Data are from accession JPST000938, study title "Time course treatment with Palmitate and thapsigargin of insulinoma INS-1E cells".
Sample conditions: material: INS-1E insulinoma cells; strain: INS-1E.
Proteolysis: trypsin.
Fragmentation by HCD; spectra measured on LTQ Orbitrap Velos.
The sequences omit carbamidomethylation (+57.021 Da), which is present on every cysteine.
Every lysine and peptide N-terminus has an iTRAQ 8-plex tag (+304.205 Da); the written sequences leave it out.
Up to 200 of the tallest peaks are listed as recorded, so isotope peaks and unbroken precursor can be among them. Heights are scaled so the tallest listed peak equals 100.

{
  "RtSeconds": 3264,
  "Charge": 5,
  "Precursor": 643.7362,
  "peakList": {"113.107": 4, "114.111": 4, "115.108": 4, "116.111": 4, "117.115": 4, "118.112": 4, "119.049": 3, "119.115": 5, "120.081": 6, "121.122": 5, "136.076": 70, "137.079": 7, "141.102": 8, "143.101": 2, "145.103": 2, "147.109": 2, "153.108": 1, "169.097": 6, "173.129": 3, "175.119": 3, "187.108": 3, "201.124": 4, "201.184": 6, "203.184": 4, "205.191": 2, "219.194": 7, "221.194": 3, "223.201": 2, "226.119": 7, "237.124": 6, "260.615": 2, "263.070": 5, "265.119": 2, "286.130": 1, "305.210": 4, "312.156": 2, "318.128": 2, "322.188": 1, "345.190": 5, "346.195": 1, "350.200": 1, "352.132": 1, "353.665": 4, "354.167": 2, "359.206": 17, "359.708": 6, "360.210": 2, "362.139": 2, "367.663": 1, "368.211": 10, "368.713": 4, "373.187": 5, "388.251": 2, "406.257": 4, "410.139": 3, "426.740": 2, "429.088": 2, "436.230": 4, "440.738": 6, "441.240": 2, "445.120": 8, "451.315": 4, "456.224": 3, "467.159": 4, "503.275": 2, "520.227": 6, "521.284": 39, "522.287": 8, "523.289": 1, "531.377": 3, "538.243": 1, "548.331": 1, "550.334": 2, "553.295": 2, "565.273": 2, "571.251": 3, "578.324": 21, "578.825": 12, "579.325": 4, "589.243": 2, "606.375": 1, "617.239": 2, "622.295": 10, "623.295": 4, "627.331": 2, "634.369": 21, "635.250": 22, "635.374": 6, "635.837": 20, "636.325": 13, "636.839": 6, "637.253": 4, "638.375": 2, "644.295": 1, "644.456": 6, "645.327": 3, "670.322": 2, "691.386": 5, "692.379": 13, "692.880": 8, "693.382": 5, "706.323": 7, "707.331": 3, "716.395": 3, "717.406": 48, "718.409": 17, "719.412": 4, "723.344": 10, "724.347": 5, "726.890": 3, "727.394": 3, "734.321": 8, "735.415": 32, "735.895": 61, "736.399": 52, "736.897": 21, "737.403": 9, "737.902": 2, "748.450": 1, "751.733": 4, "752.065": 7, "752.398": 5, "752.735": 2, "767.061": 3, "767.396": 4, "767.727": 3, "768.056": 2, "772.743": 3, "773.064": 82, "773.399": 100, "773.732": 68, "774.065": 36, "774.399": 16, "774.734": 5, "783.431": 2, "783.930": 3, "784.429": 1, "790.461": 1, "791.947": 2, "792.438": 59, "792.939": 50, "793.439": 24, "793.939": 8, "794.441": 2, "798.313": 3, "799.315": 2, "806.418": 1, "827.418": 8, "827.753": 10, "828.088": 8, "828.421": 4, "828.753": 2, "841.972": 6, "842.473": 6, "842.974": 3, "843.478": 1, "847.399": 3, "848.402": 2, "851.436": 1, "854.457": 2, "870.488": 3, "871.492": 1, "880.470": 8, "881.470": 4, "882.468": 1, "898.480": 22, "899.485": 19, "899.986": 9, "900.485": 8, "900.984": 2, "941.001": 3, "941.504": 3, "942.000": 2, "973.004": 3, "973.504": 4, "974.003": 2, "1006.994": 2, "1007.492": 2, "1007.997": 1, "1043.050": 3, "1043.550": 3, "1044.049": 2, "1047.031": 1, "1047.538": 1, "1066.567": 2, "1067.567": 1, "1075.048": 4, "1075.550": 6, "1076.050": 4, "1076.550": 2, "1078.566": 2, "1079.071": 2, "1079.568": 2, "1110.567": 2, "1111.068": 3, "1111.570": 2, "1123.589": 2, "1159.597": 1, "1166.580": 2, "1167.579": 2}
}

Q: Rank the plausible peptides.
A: TDITYPAGFM[+15.9949]DVISIDKTGENFR 0.99

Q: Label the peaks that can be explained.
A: 113.107 tag reporter | 114.111 tag reporter | 115.108 tag reporter | 116.111 tag reporter | 117.115 tag reporter | 118.112 tag reporter | 119.115 tag reporter | 121.122 tag reporter | 136.076 imm. Y | 137.079 imm. Y 13C | 141.102 int. PA-CO | 169.097 int. PA | 173.129 int. IS-CO | 175.119 y1 | 201.124 int. IS | 226.119 int. PAG | 237.124 int. TY-CO | 263.070 int. M[+15.9949]D | 265.119 int. TY | 305.210 tag ion | 322.188 y2 | 352.132 int. GFM[+15.9949] | 362.139 int. M[+15.9949]DV | 373.187 int. PAGF | 406.257 b1 | 410.139 int. FM[+15.9949]D | 436.230 y3 | 467.159 int. GFM[+15.9949]D | 503.275 b2-H2O | 520.227 int. PAGFM[+15.9949] | 521.284 b2 | 522.287 b2 13C | 523.289 b2 13C2 | 548.331 int. DK | 565.273 y4 | 578.324 y7^2 | 578.825 y7^2 13C | 579.325 y7^2 13C2 | 606.375 a3 | 622.295 y5 | 623.295 y5 13C | 634.369 b3 | 635.250 int. PAGFM[+15.9949]D | 635.374 b3 13C | 635.837 y8^2 | 692.379 y9^2 | 692.880 y9^2 13C | 693.382 y9^2 13C2 | 717.406 b4-H2O | 718.409 b4-H2O 13C | 719.412 b4-H2O 13C2 | 723.344 y6 | 724.347 y6 13C | 726.890 y10-H2O^2 | 727.394 y10-H2O^2 13C | 735.415 b4 | 735.895 y10^2 | 736.399 y10^2 13C | 736.897 y10^2 13C2 | 737.403 y10^2 13C3 | 748.450 int. SIDK | 773.064 y18^3 | 773.399 y18^3 13C | 773.732 y18^3 13C2 | 774.065 y18^3 13C3 | 783.431 y11-H2O^2 | 783.930 y11-NH3^2 | 784.429 y11-NH3^2 13C | 792.438 y11^2 | 792.939 y11^2 13C | 793.439 y11^2 13C2 | 793.939 y11^2 13C3 | 827.418 y19^3 | 827.753 y19^3 13C | 828.088 y19^3 13C2 | 828.421 y19^3 13C3 | 841.972 y12^2 | 842.473 y12^2 13C | 842.974 y12^2 13C2 | 843.478 y12^2 13C3 | 870.488 a5 | 871.492 a5 13C | 880.470 b5-H2O | 881.470 b5-H2O 13C | 882.468 b5-H2O 13C2 | 898.480 b5 | 899.485 b5 13C | 900.485 b5 13C2 | 941.001 y14-CH4SO^2 | 941.504 y14-CH4SO^2 13C | 942.000 y14-CH4SO^2 13C2 | 973.004 y14^2 | 973.504 y14^2 13C | 974.003 y14^2 13C2 | 1043.050 y16-CH4SO^2 | 1043.550 y16-CH4SO^2 13C | 1044.049 y16-CH4SO^2 13C2 | 1066.567 b7 | 1067.567 b7 13C | 1075.048 y16^2 | 1075.550 y16^2 13C | 1076.050 y16^2 13C2 | 1076.550 y16^2 13C3 | 1078.566 y17-CH4SO^2 | 1079.071 y17-CH4SO^2 13C | 1079.568 y17-CH4SO^2 13C2 | 1110.567 y17^2 | 1111.068 y17^2 13C | 1111.570 y17^2 13C2 | 1123.589 b8